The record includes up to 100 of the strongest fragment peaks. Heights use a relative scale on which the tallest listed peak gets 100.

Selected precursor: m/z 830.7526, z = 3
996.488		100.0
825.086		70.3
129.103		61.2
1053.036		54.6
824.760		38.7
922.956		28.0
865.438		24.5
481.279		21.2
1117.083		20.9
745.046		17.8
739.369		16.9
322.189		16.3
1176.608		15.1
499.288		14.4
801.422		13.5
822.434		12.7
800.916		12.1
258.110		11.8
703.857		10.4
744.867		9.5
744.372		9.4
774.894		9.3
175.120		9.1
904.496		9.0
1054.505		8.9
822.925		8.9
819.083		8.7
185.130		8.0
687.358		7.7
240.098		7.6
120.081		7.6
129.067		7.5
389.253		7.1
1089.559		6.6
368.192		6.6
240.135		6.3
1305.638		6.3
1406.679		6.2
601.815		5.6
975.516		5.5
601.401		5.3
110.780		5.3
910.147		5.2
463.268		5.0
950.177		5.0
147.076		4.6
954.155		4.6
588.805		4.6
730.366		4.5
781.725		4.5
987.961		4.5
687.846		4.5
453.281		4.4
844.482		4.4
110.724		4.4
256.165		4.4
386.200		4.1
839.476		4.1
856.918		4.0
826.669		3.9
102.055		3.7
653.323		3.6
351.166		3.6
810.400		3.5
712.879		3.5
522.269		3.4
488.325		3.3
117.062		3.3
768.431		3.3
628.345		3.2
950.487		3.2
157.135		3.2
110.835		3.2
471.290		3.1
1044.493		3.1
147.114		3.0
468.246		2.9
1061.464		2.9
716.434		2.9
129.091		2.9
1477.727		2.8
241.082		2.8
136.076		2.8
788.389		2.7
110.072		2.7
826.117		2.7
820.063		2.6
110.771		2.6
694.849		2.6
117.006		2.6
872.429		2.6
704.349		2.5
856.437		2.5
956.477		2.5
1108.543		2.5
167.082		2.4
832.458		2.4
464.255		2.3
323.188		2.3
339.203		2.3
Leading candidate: EQKIFDELNGNPARLNEAEFR (high)
Modified residues: none
Elemental formula: C108H168N32O36
Calculated monoisotopic mass: 2489.2299 Da
Precursor mass error: +2.4 ppm
Intensity explained: 56%
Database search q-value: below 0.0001
Source protein: 4Fe-4S ferredoxin-type, iron-sulphur binding domain protein (DEACI_4124, A0A8S0X1U4)
Residues: 191-211
Organism: Acididesulfobacillus acetoxydans
Order not fixed by the main ion series: E1-Q2, G10-N11, P12-E17, A18-E19
Assignments:
- 996.488: y17(2+)
- 825.086: prec-NH3(3+)
- 1053.036: y18(2+)
- 824.760: prec-H2O(3+)
- 922.956: y16(2+)
- 865.438: y15(2+)
- 481.279: b4-H2O
- 1117.083: y19(2+)
- 322.189: y2
- 499.288: b4
- 801.422: y14(2+) iso1
- 800.916: y14(2+)
- 258.110: b2
- 744.867: y13(2+) iso1
- 744.372: y13(2+)
- 175.120: y1
- 687.358: y12(2+)
- 240.098: b2-H2O
- 120.081: immonium F
- 368.192: b3-H2O
- 601.815: y10(2+)
- 987.961: y17-NH3(2+)
- 386.200: b3
- 856.918: y15-NH3(2+)
- 102.055: a1
- 522.269: y4
- 628.345: b5-H2O
- 241.082: b2-NH3
- 872.429: b7-H2O
- 856.437: y15-H2O(2+)

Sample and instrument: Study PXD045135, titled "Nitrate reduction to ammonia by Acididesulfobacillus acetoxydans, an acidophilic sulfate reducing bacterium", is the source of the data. Source species: Acididesulfobacillus acetoxydans. The sample: strain: DSM 29876; material: cells; medium: anoxic basal medium with glycerol and yeast extract; time: mid-exponential phase; treatment: sulfate as electron acceptor (20 mM sulfate). The sample was digested using trypsin. The measurements used Orbitrap Exploris 480 as the mass spectrometer and HCD for fragmentation.